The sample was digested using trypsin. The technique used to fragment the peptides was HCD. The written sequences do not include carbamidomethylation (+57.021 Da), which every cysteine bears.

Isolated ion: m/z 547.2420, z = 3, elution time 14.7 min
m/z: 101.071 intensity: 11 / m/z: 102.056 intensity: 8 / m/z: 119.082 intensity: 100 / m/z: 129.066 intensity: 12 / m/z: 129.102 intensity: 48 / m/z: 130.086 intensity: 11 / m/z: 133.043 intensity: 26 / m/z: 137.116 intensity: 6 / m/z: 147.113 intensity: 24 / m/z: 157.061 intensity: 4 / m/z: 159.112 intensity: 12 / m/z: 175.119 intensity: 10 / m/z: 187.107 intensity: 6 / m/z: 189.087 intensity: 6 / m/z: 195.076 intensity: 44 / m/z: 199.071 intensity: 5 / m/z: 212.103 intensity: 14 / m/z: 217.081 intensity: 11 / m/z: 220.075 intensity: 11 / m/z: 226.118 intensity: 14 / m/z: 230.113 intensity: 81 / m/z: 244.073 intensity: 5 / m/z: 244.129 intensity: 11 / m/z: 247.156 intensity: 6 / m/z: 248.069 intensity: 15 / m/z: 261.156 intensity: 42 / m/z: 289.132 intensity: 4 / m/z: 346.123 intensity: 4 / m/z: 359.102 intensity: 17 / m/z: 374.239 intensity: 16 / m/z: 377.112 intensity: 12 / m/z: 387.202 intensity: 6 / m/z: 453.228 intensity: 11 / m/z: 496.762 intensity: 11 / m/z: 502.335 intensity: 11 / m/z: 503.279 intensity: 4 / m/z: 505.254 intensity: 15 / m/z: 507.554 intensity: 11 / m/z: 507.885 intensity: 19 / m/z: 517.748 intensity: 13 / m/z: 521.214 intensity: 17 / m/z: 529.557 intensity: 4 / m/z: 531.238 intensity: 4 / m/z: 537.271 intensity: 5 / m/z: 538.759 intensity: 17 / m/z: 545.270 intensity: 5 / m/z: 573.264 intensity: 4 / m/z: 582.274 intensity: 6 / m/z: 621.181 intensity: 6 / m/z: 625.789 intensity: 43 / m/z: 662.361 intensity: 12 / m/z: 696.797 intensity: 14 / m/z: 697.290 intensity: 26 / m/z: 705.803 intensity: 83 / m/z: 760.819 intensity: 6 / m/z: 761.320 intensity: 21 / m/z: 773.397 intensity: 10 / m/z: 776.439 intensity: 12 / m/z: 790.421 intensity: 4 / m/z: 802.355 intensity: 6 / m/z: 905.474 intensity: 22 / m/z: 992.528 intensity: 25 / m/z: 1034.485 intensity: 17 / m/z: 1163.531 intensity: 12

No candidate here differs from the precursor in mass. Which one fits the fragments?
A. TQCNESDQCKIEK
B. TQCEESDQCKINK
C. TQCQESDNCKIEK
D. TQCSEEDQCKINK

TQCSEEDQCKINK, choice D.

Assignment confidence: almost certain
Peak identities:
y(1)	147.113
y(2)	261.156
y(3)	374.239
y(4)	502.335
y(5)	662.361
y(6)	790.421
y(7)++	453.228
y(8)	1034.485
y(8)++	517.748
y(9)	1163.531
y(9)++	582.274
y(10)++	625.789
y(11)++	705.803
b(2)	230.113
y(1)-H2O	129.102
y(1)-NH3	130.086
y(2)-NH3	244.129
y(6)-NH3	773.397
y(6)-NH3++	387.202
y(9)-H2O++	573.264
y(11)-H2O++	696.797
y(11)-NH3++	697.290
y(12)-H2O++	760.819
y(12)-NH3++	761.320
b(2)-H2O	212.103
SE-CO internal	189.087
SE-H2O internal	199.071
SE internal	217.081
CS-CO internal	220.075
CS internal	248.069
CK internal	289.132
SEE internal	346.123
CSE-H2O internal	359.102
CSE internal	377.112
imm(Q)	101.071
imm(E)	102.056
imm(C(cam))	133.043